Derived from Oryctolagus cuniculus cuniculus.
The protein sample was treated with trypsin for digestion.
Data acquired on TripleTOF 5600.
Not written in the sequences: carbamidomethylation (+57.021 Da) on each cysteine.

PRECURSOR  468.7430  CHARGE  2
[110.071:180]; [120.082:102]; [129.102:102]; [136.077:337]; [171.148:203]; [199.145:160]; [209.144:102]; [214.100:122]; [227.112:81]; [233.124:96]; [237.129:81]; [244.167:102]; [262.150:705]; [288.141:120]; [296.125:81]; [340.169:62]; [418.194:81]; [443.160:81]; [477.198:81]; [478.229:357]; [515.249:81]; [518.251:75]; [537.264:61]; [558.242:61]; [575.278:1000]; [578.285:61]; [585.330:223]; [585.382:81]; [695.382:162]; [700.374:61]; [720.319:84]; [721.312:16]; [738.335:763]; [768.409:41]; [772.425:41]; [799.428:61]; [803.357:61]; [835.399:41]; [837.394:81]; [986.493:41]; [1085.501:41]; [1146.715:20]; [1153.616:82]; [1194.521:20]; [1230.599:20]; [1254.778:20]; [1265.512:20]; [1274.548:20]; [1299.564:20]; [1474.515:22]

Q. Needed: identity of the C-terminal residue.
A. R, arginine.

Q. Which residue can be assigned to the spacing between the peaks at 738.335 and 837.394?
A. The distance between the peaks is 99.059, which fits the residue mass of valine (V), 99.068.

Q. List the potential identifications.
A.
1. VVYPTDSR - firm, 99%

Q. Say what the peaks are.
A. {"136.077": "imm Y", "171.148": "a_2", "199.145": "b_2", "262.150": "y_2", "288.141": "y_5²⁺", "477.198": "YPTD internal", "478.229": "y_4", "558.242": "y_5-NH3", "575.278": "y_5", "720.319": "y_6-H2O", "721.312": "y_6-NH3", "738.335": "y_6", "837.394": "y_7"}